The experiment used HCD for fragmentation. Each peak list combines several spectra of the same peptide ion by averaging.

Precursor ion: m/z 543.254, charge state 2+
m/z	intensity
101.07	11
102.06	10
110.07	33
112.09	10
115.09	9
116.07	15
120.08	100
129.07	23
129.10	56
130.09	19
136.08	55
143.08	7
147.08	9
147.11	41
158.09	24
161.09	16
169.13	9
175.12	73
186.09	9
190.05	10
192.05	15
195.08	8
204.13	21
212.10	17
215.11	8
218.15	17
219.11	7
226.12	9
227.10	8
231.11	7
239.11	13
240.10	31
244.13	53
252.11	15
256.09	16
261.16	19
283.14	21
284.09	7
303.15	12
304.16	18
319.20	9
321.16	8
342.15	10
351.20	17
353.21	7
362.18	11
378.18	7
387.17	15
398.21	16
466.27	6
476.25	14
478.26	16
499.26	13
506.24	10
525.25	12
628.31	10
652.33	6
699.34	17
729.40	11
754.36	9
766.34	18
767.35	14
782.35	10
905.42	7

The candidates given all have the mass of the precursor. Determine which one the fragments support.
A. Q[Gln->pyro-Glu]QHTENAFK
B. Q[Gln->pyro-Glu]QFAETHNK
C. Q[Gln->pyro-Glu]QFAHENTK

Select B (Q[Gln->pyro-Glu]QFAETHNK).

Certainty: confident
Explained peaks: 147.11 (y1), 261.16 (y2), 398.21 (y3), 499.26 (y4), 628.31 (y5), 699.34 (y6), 240.10 (b2), 387.17 (b3), 129.10 (y1-H2O), 130.09 (y1-NH3), 244.13 (y2-NH3), 212.10 (a2), 101.07 (imm. Q), 102.06 (imm. E), 110.07 (imm. H), 120.08 (imm. F)